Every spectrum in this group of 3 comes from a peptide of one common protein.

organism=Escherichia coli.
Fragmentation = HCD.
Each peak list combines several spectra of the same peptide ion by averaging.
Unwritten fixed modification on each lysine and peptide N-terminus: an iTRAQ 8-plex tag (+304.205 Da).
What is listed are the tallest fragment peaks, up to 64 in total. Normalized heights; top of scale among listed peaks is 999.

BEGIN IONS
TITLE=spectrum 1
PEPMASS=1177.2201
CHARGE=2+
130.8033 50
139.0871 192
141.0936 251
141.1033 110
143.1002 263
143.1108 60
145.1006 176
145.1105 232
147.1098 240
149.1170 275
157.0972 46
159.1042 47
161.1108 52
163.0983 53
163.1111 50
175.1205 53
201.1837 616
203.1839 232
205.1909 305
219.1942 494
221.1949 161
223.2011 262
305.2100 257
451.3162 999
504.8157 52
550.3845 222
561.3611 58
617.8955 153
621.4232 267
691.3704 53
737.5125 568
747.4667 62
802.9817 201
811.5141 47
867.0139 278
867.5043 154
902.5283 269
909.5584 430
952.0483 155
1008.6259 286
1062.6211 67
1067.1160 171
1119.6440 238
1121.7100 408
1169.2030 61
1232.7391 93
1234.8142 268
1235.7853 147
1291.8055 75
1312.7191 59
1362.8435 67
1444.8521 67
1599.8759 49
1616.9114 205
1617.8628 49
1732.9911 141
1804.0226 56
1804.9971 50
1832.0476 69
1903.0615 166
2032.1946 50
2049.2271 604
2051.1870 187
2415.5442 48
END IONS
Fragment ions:
y1 451.32
y2 550.38
y3 621.42
y7 1062.62
y8 1119.64
y9 1232.74
y11 1444.85
y13 1616.91
b1 737.51
b3 909.56
b4 1008.63
b5 1121.71
b6 1234.81
b7 1291.81
b8 1362.84
b10++ 802.98
b11 1732.99
b11++ 867.01
b12 1804.02
b12++ 902.53
b13 1903.06
b13++ 952.05
y13-NH3 1599.88
whole tag 305.21
b11++ isotope 867.50
b12 isotope 1805.00
Likeliest peptide: KGDVIIGANQQAVK
Est. probability: 99%

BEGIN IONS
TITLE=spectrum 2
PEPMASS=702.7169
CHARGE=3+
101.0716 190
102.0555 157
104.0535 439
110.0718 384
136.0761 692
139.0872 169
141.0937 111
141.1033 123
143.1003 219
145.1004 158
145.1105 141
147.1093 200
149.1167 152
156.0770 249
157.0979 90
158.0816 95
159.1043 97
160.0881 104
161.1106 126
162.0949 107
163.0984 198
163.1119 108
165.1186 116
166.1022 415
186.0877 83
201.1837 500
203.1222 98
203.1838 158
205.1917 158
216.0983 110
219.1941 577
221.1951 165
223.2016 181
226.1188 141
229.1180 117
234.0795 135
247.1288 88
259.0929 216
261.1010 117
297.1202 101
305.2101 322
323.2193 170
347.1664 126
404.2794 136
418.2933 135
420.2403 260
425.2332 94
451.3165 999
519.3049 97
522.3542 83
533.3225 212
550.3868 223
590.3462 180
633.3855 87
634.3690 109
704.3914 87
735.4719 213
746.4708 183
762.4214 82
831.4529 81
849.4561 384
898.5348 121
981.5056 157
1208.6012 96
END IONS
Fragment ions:
y1 451.32
y2 550.39
y4 735.47
y5 898.53
b1 420.24
b2 533.32
b3 634.37
b5 849.46
b8 1208.60
b4-NH3 704.39
b5-H2O 831.45
imm. Q 101.07
imm. E 102.06
imm. M 104.05
imm. Y 136.08
whole tag 305.21
Likeliest peptide: N(deam)LTSQMVEYGQVK
Est. probability: 99%

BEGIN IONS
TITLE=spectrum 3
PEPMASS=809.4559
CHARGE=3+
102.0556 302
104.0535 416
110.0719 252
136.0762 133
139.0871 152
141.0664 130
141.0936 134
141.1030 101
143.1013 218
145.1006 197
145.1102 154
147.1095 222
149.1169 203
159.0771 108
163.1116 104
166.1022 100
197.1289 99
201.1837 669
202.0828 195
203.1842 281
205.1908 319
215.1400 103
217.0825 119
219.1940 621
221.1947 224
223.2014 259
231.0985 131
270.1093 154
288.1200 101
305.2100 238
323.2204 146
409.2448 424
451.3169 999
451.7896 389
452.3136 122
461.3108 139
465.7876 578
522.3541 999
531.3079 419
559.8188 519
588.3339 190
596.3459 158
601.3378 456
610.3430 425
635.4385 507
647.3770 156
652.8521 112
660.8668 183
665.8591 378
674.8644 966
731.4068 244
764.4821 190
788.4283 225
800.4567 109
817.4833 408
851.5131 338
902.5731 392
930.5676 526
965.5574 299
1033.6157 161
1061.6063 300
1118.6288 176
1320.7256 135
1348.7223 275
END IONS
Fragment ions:
y1 451.32
y2 522.35
y3 635.44
y4 764.48
y5 851.51
y6 965.56
b1 461.31
b3 647.38
b5 817.48
b5++ 409.24
b6 930.57
b6++ 465.79
b7 1061.61
b7++ 531.31
b8 1118.63
b8++ 559.82
b9++ 610.34
b10 1348.72
b10++ 674.86
b11++ 731.41
b12++ 788.43
b5-NH3 800.46
b9-H2O++ 601.34
b10-H2O++ 665.86
a6 902.57
a7 1033.62
a10 1320.73
int. GT-H2O 141.07
int. GT 159.08
int. NS 202.08
int. SE 217.08
int. TE 231.10
int. GTE-H2O 270.11
int. GTE 288.12
imm. E 102.06
imm. M 104.05
whole tag 305.21
y1 isotope 452.31
Likeliest peptide: RGELGIMGTELNSELAK
Est. probability: 99%

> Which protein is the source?
Periplasmic serine endoprotease DegP (degP, P0C0V0).

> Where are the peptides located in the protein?
NLTSQMVEYGQVK (275-287), RGELGIMGTELNSELAK (288-304), KGDVIIGANQQAVK (429-442).

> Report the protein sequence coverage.
They cover 9% of the protein, 44 of its 474 residues.